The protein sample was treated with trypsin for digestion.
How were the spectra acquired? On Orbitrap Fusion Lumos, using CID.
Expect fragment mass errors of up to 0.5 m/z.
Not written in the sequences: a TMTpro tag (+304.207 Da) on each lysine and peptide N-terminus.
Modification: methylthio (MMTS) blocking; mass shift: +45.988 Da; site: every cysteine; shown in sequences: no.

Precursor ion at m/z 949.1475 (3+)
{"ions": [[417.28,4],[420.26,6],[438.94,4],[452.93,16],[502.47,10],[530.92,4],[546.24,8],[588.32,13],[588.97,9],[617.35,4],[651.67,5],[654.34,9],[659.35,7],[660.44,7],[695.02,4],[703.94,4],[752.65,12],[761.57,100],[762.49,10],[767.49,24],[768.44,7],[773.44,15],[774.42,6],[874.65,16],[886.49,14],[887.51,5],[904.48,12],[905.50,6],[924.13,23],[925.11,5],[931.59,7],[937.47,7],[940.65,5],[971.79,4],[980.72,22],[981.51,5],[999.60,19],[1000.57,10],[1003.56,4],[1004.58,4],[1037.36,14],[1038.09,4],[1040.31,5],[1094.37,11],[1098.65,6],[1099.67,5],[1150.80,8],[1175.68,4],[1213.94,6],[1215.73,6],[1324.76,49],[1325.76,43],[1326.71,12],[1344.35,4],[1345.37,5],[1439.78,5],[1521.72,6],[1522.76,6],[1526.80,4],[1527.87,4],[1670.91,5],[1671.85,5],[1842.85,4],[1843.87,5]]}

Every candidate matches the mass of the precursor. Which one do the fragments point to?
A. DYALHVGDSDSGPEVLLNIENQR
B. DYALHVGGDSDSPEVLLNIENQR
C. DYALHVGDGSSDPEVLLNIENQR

(C)
Tally of matched b and y ions: 31 for A, 30 for B and 35 for C.

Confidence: 0.99
Fragment matches: y(3) (417.28) | b(1) (420.26) | b(5)^2+ (452.93) | b(6)^2+ (502.47) | b(7)^2+ (530.92) | y(4) (546.24) | b(8)^2+ (588.32) | b(3) (654.34) | y(5) (659.35) | b(10)^2+ (660.44) | b(11)-H2O^2+ (695.02) | b(11)^2+ (703.94) | b(12)-H2O^2+ (752.65) | b(12)^2+ (761.57) | b(4) (767.49) | b(4) isotope (768.44) | y(6) (773.44) | y(6) isotope (774.42) | b(14)^2+ (874.65) | y(7) (886.49) | y(7) isotope (887.51) | b(5) (904.48) | b(5) isotope (905.50) | b(15)^2+ (924.13) | b(16)^2+ (980.72) | y(8) (999.60) | y(8) isotope (1000.57) | b(6) (1003.56) | b(17)^2+ (1037.36) | y(19)^2+ (1040.31) | b(18)^2+ (1094.37) | y(9) (1098.65) | y(9) isotope (1099.67) | b(19)^2+ (1150.80) | b(8) (1175.68) | y(11) (1324.76) | y(11) isotope (1325.76) | y(12) (1439.78) | b(12) (1521.72) | b(12) isotope (1522.76) | y(13) (1526.80) | y(13) isotope (1527.87) | y(15) (1670.91) | y(15) isotope (1671.85) | y(17) (1842.85)